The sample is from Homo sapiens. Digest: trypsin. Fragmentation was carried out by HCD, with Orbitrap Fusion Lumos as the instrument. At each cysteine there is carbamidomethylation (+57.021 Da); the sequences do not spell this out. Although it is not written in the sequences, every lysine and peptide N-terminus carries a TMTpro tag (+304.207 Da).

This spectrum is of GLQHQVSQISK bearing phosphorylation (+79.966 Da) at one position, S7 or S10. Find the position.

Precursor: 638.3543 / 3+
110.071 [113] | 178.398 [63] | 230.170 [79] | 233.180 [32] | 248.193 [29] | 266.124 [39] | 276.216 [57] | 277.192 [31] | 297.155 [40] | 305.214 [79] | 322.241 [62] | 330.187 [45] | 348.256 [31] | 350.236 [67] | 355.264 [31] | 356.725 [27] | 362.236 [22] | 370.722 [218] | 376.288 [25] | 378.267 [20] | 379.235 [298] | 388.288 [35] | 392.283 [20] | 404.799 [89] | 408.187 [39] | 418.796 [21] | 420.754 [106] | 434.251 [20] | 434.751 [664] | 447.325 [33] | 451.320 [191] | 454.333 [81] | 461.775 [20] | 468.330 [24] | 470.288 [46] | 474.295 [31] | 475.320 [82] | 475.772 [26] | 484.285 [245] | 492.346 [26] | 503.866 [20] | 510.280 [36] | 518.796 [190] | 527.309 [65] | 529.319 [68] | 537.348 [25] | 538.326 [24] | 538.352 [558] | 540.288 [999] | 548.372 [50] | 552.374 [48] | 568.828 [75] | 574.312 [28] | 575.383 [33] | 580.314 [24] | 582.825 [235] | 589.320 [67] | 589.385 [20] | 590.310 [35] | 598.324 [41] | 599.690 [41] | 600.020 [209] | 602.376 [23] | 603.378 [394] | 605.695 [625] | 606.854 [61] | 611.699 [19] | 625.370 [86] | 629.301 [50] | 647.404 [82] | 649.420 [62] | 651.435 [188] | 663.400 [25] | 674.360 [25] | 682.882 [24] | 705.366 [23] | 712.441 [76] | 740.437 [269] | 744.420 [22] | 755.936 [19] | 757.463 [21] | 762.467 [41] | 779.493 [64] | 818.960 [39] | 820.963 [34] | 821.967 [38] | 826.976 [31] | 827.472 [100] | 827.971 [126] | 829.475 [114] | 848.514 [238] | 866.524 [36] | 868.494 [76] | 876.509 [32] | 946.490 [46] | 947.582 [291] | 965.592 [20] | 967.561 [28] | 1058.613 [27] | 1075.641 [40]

S7 fits y2 at 538.352, y3 at 651.435 and y4 at 779.493; the alternative, S10, fails to. The site is S7, that is, GLQHQVS[Phospho]QISK.

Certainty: 99%
Fragment matches:
* 451.320 = y1
* 538.352 = y2
* 651.435 = y3
* 779.493 = y4
* 946.490 = y5
* 362.236 = b1
* 475.320 = b2
* 603.378 = b3
* 740.437 = b4
* 370.722 = b4^2
* 868.494 = b5
* 434.751 = b5^2
* 967.561 = b6
* 484.285 = b6^2
* 762.467 = y4-NH3
* 848.514 = y5-H3PO4
* 947.582 = y6-H3PO4
* 474.295 = y6-H3PO4^2
* 1075.641 = y7-H3PO4
* 538.326 = y7-H3PO4^2
* 606.854 = y8-H3PO4^2
* 475.772 = b6-NH3^2
* 518.796 = b7-H3PO4^2
* 582.825 = b8-H3PO4^2
* 682.882 = b10-H3PO4^2
* 447.325 = a2
* 575.383 = a3
* 712.441 = a4
* 605.695 = p-H3PO4^3
* 266.124 = QH internal
* 110.071 = imm H
* 305.214 = whole tag